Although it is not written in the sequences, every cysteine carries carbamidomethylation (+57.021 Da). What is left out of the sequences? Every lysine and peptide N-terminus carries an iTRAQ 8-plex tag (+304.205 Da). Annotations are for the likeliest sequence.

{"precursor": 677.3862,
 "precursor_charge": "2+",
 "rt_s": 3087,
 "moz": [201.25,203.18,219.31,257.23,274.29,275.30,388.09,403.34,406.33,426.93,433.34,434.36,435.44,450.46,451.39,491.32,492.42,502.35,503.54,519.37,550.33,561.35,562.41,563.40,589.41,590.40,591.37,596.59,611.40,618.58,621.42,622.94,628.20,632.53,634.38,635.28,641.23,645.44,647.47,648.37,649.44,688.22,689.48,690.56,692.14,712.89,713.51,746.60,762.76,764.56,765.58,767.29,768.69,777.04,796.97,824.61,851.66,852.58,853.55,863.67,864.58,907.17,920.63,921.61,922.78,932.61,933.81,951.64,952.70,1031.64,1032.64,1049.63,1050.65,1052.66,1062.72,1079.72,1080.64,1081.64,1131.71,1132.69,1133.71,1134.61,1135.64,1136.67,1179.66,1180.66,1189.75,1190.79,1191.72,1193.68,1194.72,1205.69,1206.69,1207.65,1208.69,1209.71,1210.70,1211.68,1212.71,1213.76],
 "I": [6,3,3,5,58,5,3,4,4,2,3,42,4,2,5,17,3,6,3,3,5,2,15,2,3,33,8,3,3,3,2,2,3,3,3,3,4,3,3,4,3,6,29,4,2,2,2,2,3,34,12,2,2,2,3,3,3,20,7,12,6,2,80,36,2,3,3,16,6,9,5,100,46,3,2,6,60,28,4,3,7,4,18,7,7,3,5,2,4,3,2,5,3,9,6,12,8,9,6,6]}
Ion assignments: 274.29 is y2 +VR, 403.34 is y3 +E, 502.35 is y4 +V, 764.56 is y6 +VY, 863.67 is y7 +V, 920.63 is y8 +G, 434.36 is b1 +E, 491.32 is b2 +G, 590.40 is b3 +V, 689.48 is b4 +V, 852.58 is b5 +Y, 951.64 is b6 +V, 1080.64 is b7 +E, 1179.66 is b8 +V, 257.23 is y2-NH3, 647.47 is y5-H2O, 746.60 is y6-H2O, 1062.72 is b7-H2O, 406.33 is a1, 562.41 is a3, 824.61 is a5, 435.44 is b1 isotope, 492.42 is b2 isotope, 591.37 is b3 isotope, 690.56 is b4 isotope, 765.58 is y6 isotope, 853.55 is b5 isotope, 864.58 is y7 isotope, 921.61 is y8 isotope, 952.70 is b6 isotope, 1081.64 is b7 isotope, 1180.66 is b8 isotope
Proposed peptide: EGVVYVEVR
Confidence: 99%
Other possibilities: none
Calculated monoisotopic mass: 1352.7607 Da; Precursor error: -2.1 ppm; Explained intensity: 58%; Bonds covered: 8 of 8; Neutral mass: 1352.758 Da; Order not fixed by the main ion series: none

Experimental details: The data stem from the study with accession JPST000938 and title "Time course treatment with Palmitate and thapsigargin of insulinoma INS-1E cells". Organism(s): Rattus rattus. Experimental condition: material: INS-1E insulinoma cells; strain: INS-1E. The digestion used trypsin. Precursors were fragmented using CID; instrument: LTQ Orbitrap Velos. Fragment tolerance: 0.5 m/z.